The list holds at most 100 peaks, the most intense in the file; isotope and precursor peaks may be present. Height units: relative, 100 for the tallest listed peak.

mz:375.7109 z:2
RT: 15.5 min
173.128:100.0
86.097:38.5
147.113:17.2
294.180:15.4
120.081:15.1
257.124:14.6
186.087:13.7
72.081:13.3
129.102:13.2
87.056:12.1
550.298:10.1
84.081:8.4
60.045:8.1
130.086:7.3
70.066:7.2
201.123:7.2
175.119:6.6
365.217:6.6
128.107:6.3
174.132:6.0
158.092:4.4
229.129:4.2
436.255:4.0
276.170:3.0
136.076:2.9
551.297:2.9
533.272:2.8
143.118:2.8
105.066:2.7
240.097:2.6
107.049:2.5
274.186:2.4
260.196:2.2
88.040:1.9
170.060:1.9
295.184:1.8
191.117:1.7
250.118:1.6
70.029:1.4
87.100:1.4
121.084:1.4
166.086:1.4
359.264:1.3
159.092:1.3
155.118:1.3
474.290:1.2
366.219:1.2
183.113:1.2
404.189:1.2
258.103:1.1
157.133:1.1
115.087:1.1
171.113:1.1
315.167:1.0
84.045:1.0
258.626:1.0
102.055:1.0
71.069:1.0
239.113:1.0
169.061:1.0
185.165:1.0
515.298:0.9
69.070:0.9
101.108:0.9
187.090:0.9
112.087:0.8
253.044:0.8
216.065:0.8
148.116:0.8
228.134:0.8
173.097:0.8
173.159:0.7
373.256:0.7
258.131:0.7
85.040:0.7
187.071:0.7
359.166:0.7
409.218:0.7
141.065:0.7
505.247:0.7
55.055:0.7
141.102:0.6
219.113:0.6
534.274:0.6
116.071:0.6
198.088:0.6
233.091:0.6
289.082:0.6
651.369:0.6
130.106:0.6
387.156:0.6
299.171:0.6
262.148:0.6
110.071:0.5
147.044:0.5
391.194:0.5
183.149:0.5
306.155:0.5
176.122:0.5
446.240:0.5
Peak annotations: 147.113 y1, 294.180 y2, 365.217 y3, 436.255 y4, 550.298 y5, 201.123 b2, 315.167 b3, 129.102 y1-18, 130.086 y1-17, 276.170 y2-18, 533.272 y5-17, 183.113 b2-18, 60.045 a1, 173.128 a2, 158.092 int(NA-28), 186.087 int(NA), 191.117 int(AF-28), 219.113 int(AF), 228.134 int(IN), 257.124 int(NAA), 299.171 int(INA), 84.081 K-17 immonium, 86.097 L/I immonium, 87.056 N immonium, 101.108 K immonium, 120.081 F immonium, 87.100 L/I immonium isotope, 121.084 F immonium isotope, 130.106 y1-18 isotope, 148.116 y1 isotope, 174.132 a2 isotope, 187.090 int(NA) isotope, 295.184 y2 isotope, 366.219 y3 isotope, 534.274 y5-17 isotope, 551.297 y5 isotope
Assignment: SINAAFK
Conf.: almost certain, 99%
Competing matches: nothing close
Mods: none
Chemical formula: C34H55N9O10
Mass error: +0.1 ppm
Neutral mass: 749.407 Da
Stretches of unproven order: S1-I2

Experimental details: The sample was digested using trypsin. Ions fragmented via HCD.